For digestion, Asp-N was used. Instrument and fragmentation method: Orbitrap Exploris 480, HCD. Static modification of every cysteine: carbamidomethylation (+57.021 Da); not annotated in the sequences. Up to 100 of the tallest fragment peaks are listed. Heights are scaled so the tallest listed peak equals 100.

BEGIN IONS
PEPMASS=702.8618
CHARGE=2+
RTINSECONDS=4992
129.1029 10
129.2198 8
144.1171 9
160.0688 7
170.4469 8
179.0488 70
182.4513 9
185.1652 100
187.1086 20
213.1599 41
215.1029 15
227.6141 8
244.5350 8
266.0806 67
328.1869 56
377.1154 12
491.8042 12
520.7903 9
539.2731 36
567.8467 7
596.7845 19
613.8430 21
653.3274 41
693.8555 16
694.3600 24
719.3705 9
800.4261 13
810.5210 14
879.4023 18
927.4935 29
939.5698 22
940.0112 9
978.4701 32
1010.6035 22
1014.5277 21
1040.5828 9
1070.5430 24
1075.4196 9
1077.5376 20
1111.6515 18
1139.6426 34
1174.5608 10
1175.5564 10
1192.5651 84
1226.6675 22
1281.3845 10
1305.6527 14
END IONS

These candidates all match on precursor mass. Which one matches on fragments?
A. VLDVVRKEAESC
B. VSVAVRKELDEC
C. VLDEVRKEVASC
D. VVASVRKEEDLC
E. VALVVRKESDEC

The answer is VLDVVRKEAESC, option A.

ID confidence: 0.99
Marked peaks:
185.17 a2
1192.57 y10
179.05 y1
266.08 y2
328.19 b3
653.33 y11++
213.16 b2
539.27 y9++
1139.64 b10
978.47 y8
694.36 prec-H2O++ 13C
1010.60 b9
1226.67 b11
939.57 b8
613.84 b11++
187.11 int(DV-CO)
1077.54 y9
596.78 y10++
879.40 y7
1111.65 a10
693.86 prec-H2O++
215.10 int(DV)
810.52 b7
1305.65 y11
377.12 y3-H2O
1175.56 y10-H2O 13C
1174.56 y10-H2O